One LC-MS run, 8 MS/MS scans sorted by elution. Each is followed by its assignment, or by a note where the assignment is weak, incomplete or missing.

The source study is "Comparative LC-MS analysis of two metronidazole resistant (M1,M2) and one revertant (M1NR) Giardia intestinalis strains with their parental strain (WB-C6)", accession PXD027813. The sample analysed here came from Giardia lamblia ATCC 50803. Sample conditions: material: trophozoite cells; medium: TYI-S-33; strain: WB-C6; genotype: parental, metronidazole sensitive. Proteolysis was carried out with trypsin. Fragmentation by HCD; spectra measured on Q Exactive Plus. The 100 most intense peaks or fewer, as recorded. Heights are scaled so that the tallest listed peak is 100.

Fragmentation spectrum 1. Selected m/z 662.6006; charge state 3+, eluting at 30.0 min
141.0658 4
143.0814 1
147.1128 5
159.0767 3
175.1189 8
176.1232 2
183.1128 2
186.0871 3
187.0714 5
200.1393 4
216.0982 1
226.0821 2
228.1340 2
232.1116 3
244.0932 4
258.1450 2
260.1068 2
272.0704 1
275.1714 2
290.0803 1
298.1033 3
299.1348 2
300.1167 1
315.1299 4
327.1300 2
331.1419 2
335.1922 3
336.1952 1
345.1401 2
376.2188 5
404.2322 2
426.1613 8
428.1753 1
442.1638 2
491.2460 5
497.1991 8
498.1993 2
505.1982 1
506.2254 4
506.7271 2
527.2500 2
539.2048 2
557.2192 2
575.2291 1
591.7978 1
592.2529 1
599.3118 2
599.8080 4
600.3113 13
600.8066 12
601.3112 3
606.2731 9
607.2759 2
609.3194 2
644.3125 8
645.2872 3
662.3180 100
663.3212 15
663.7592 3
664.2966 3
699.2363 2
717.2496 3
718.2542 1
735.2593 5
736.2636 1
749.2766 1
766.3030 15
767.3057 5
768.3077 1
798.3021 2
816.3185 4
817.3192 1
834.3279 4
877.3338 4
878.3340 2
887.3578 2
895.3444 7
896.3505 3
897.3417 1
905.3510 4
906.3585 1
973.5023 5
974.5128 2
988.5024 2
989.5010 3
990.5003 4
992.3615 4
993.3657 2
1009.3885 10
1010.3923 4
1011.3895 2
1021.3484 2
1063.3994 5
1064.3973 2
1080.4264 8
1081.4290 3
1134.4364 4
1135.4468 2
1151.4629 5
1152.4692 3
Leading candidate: ADGTTEC[Carbamidomethyl]VAANEC[Carbamidomethyl]DDTQK with an M+1 precursor, near certain
Matched peaks:
147.11  y1
275.17  y2
376.22  y3
491.25  y4
606.27  y5
766.30  y6
895.34  y7
1009.39  y8
505.20  y8(2+)
1080.43  y9
1151.46  y10
187.07  b2
244.09  b3
345.14  b4
575.23  b6
735.26  b7
834.33  b8
258.15  y2-NH3
749.28  y6-NH3
877.33  y7-H2O
992.36  y8-NH3
1063.40  y9-NH3
1134.44  y10-NH3
226.08  b3-H2O
327.13  b4-H2O
428.18  b5-H2O
557.22  b6-H2O
717.25  b7-H2O
816.32  b8-H2O
887.36  b9-H2O
159.08  a2
216.10  a3
143.08  internal-AA
186.09  internal-AN
232.11  internal-C[Carbamidomethyl]V-CO
260.11  internal-C[Carbamidomethyl]V
272.07  internal-EC[Carbamidomethyl]-H2O
290.08  internal-EC[Carbamidomethyl]
315.13  internal-ANE
331.14  internal-C[Carbamidomethyl]VA
607.28  y5+i
718.25  b7-H2O+i
736.26  b7+i
767.31  y6+i
768.31  y6+2i
817.32  b8-H2O+i
878.33  y7-H2O+i
896.35  y7+i
993.37  y8-NH3+i
1010.39  y8+i
1011.39  y8+2i
1064.40  y9-NH3+i
1081.43  y9+i
1135.45  y10-NH3+i
1152.47  y10+i

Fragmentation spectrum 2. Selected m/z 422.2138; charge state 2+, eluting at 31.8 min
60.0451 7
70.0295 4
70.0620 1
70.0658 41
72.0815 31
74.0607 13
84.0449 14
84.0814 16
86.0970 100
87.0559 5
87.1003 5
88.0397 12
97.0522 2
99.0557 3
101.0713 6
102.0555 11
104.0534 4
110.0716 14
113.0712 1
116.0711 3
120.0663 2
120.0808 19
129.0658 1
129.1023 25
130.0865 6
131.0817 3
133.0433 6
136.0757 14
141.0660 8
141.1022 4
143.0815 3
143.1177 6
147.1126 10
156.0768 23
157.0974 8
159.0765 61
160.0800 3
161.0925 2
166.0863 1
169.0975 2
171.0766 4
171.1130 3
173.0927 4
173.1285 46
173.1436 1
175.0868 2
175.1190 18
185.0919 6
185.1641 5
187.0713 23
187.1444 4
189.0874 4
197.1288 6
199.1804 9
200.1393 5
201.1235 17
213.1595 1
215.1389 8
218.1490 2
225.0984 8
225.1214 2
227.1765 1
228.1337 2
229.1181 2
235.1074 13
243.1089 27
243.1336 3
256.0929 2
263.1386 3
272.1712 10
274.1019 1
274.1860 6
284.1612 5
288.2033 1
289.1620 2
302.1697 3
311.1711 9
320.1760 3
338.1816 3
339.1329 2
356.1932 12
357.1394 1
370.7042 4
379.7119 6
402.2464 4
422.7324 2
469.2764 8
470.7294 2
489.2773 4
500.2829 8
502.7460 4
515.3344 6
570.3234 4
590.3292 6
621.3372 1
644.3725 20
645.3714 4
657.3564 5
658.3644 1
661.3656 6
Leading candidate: DASTIISH, near certain
Matched peaks:
156.08  y1
243.11  y2
356.19  y3
469.28  y4
570.32  y5
657.36  y6
187.07  b2
274.10  b3
225.10  y2-H2O
338.18  y3-H2O
320.18  y6-H2O(2+)
256.09  b3-H2O
357.14  b4-H2O
88.04  a1
159.08  a2
284.16  internal-STI-H2O
302.17  internal-STI
60.05  imm S
74.06  imm T
86.10  imm L/I
110.07  imm H
87.10  imm L/I+i
160.08  a2+i
658.36  y6+i

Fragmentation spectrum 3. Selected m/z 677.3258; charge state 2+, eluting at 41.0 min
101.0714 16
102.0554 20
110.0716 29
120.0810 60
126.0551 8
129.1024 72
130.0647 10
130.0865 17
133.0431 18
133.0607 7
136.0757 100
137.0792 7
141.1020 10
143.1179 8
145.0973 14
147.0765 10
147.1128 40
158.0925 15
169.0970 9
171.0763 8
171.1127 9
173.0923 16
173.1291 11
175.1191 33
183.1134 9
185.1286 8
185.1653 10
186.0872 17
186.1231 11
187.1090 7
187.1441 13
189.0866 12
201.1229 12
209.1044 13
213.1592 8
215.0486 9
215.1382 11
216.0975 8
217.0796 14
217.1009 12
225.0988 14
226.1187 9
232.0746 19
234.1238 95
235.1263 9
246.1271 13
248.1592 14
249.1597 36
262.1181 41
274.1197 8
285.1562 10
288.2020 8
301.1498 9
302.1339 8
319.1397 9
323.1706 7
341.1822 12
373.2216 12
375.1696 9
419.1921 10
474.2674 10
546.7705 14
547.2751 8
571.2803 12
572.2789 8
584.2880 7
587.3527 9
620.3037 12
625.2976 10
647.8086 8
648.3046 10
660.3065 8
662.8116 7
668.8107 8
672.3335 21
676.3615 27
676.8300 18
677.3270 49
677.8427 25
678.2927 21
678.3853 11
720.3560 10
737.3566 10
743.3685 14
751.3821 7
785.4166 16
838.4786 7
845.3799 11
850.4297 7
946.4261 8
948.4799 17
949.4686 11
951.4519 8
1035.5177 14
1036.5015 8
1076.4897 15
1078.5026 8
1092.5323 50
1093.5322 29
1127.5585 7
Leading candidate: NFGSYITH[Carbamidomethyl]ETK, likely
Matched peaks:
147.11  y1
248.16  y2
571.28  y4
672.33  y5
785.42  y6
948.48  y7
1035.52  y8
1092.53  y9
546.77  y9(2+)
620.30  y10(2+)
262.12  b2
319.14  b3
129.10  y1-H2O
130.09  y1-NH3
234.12  a2
668.81  p-NH3(2+)
677.33  p(2+)
572.28  internal-YITH[Carbamidomethyl]
102.06  imm E
110.07  imm H
120.08  imm F
136.08  imm Y
137.08  imm Y+i
235.13  a2+i
547.28  y9(2+)+i
1093.53  y9+i

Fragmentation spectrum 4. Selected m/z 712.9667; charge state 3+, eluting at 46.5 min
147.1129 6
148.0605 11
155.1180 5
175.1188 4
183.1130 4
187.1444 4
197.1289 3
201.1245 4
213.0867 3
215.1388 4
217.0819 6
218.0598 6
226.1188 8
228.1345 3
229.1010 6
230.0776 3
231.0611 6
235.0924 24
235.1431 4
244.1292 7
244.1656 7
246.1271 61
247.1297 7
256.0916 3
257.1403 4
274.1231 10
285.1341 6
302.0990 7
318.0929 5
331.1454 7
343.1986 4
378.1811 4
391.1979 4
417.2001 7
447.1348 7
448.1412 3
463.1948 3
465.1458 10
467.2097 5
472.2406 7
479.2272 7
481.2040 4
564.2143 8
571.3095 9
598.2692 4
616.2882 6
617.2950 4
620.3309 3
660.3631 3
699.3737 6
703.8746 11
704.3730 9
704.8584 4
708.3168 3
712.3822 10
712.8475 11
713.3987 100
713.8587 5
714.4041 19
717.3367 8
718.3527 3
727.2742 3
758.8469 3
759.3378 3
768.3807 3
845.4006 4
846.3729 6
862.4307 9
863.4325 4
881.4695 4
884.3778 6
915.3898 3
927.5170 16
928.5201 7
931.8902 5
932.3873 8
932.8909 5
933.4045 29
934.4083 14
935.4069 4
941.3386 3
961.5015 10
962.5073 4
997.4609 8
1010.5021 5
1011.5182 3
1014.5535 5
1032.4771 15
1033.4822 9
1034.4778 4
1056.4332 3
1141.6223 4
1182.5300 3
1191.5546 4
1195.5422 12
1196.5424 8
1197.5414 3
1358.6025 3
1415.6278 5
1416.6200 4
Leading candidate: C[Carbamidomethyl]LGC[Carbamidomethyl]ETGYYVSETHTC[Carbamidomethyl]AK with an M+1 precursor, near certain
Matched peaks:
147.11  y1
378.18  y3
479.23  y4
616.29  y5
717.34  y6
846.37  y7
933.40  y8
467.21  y8(2+)
1032.48  y9
1195.54  y10
598.27  y10(2+)
1358.60  y11
1415.63  y12
708.32  y12(2+)
758.85  y13(2+)
931.89  y16(2+)
274.12  b2
331.15  b3
941.34  b8
201.12  y2-NH3
915.39  y8-H2O
246.13  a2
417.20  internal-VSET
247.13  a2+i
617.30  y5+i
932.39  y16(2+)+i
932.89  y16(2+)+2i
934.41  y8+i
935.41  y8+2i
1033.48  y9+i
1034.48  y9+2i
1196.54  y10+i
1197.54  y10+2i
1416.62  y12+i

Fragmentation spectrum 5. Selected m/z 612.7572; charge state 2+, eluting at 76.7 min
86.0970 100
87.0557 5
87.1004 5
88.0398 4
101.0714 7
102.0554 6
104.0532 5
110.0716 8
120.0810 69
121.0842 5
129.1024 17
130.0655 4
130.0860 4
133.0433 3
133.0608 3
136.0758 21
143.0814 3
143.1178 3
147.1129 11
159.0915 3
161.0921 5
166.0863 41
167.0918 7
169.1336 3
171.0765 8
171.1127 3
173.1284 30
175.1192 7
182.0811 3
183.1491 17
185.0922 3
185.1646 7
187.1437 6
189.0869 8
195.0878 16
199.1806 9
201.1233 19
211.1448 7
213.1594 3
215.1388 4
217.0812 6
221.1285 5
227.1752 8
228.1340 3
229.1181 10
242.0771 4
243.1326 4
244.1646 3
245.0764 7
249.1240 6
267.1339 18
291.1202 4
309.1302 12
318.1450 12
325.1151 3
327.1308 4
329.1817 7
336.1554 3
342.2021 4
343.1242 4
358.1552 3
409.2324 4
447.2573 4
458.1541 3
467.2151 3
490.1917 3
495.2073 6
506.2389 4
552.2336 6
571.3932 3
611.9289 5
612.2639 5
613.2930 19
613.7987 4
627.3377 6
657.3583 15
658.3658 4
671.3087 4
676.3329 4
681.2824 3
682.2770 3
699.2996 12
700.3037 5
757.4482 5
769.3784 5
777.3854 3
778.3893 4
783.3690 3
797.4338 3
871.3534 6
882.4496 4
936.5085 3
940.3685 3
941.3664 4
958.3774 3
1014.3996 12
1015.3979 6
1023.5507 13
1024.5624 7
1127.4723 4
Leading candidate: GHNWGFN[Deamidated]GSTF, near certain
Matched peaks:
166.09  y1
267.13  y2
195.09  b2
309.13  b3
495.21  b4
552.23  b5
699.30  b6
871.35  b8
958.38  b9
249.12  y2-H2O
336.16  y3-H2O
291.12  b3-H2O
681.28  b6-H2O
682.28  b6-NH3
940.37  b9-H2O
167.09  a2
467.22  a4
671.31  a6
87.06  imm N
110.07  imm H
120.08  imm F
159.09  imm W
121.08  imm F+i
700.30  b6+i

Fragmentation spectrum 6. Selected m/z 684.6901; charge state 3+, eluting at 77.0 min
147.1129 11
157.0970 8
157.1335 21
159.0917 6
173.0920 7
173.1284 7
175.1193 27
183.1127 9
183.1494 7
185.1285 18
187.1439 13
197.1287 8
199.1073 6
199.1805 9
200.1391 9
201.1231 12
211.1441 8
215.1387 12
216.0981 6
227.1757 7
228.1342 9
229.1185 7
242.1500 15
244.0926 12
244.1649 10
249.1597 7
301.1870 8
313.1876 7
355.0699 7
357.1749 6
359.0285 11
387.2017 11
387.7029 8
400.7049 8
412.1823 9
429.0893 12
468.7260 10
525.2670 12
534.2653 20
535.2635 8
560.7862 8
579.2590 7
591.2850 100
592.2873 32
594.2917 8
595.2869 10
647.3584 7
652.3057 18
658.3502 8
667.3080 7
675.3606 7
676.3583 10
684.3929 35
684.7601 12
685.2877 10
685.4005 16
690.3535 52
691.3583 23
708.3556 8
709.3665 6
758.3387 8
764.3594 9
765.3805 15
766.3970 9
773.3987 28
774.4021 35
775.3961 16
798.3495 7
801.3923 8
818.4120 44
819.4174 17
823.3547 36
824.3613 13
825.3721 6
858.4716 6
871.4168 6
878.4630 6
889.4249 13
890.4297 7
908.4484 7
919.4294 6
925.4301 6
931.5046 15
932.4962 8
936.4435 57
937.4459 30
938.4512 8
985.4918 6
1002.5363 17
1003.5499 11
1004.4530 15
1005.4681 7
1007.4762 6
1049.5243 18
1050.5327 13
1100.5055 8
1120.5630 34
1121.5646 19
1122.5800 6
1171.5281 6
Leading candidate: VHDLENDLIALQVGGSNTR with an M+1 precursor, near certain
Matched peaks:
175.12  y1
534.27  y5
591.29  y6
690.35  y7
818.41  y8
931.50  y9
1002.54  y10
594.29  b5
823.35  b7
412.18  b7(2+)
936.44  b8
468.73  b8(2+)
1049.52  b9
525.27  b9(2+)
1120.56  b10
560.79  b10(2+)
801.39  y8-NH3
400.70  y8-H2O(2+)
908.45  a8
157.10  internal-VG
157.13  internal-IA-CO
185.13  internal-IA
199.18  internal-LI-CO
200.14  internal-QV-CO
201.12  internal-DL-CO
216.10  internal-NT
227.18  internal-LI
228.13  internal-QV
229.12  internal-DL
242.15  internal-LQ
244.09  internal-EN
313.19  internal-ALQ
357.17  internal-LEN
535.26  y5+i
592.29  y6+i
691.36  y7+i
819.42  y8+i
824.36  b7+i
825.37  b7+2i
937.45  b8+i
938.45  b8+2i
1050.53  b9+i
1121.56  b10+i

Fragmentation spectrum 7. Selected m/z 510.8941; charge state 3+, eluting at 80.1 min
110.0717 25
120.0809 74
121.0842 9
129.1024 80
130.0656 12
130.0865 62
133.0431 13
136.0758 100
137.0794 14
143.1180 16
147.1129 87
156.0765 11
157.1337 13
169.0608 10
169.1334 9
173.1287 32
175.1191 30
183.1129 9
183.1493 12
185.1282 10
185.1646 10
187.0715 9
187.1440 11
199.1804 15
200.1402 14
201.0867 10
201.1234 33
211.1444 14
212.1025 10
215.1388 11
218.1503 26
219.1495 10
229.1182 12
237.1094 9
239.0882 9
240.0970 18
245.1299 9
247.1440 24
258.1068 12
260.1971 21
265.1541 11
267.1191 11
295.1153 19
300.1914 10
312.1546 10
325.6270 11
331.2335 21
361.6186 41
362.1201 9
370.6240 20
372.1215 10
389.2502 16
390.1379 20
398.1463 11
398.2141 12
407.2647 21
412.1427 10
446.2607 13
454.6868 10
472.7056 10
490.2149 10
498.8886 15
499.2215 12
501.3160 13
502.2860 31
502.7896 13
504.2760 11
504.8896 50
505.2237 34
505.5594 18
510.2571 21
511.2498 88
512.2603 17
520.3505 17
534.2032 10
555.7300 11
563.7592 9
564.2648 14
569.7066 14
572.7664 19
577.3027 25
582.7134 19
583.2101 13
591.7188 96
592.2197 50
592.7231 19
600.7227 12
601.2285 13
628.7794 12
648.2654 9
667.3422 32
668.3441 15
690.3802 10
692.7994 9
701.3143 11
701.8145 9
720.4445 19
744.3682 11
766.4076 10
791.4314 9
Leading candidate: EGAETVDTLMDIAK with a calcium ion in place of two protons (+37.947 Da) (unlocalised), very likely
Matched peaks:
147.11  y1
218.15  y2
331.23  y3
446.26  y4
577.30  y5
690.38  y6
791.43  y7
472.71  y8(2+)
572.77  y10(2+)
701.31  y13(2+)
187.07  b2
258.11  b3
129.10  y1-H2O
130.09  y1-NH3
200.14  y2-H2O
201.12  y2-NH3
563.76  y10-H2O(2+)
628.78  y11-NH3(2+)
692.80  y13-NH3(2+)
169.06  b2-H2O
240.10  b3-H2O
504.89  p-H2O(3+)
505.22  p-H2O(3+)+i
505.56  p-H2O(3+)+2i
701.81  y13(2+)+i

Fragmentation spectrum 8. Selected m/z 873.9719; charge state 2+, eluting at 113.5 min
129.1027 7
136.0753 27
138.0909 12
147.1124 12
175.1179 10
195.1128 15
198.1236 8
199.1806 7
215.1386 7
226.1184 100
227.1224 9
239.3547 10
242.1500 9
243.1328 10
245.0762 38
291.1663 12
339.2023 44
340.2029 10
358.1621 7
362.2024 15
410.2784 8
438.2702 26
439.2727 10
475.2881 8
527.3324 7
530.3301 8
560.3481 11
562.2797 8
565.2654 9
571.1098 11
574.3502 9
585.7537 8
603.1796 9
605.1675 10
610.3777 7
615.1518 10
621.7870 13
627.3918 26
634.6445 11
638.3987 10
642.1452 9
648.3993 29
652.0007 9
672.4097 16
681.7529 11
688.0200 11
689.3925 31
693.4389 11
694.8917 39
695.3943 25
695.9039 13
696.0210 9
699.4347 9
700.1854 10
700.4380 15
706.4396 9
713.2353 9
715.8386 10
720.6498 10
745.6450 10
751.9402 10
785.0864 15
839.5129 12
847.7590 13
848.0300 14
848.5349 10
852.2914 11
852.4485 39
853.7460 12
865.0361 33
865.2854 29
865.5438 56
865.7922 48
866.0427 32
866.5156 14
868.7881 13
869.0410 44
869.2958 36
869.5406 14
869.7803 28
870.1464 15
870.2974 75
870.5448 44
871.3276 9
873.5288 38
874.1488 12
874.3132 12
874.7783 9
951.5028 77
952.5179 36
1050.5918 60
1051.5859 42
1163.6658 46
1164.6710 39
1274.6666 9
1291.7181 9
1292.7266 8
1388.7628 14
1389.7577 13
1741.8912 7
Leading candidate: EDLPQLVVYDVLAGSK with an M+1 precursor, near certain
Matched peaks:
147.11  y1
291.17  y3
362.20  y4
475.29  y5
574.35  y6
689.39  y7
852.45  y8
951.50  y9
1050.59  y10
1163.67  y11
1291.72  y12
1388.76  y13
694.89  y13(2+)
245.08  b2
358.16  b3
129.10  y1-H2O
565.27  b5-H2O
242.15  internal-LAG
339.20  internal-LPQ
438.27  internal-PQLV
136.08  imm Y
340.20  internal-LPQ+i
439.27  internal-PQLV+i
695.39  y13(2+)+i
1051.59  y10+i
1164.67  y11+i
1292.73  y12+i
1389.76  y13+i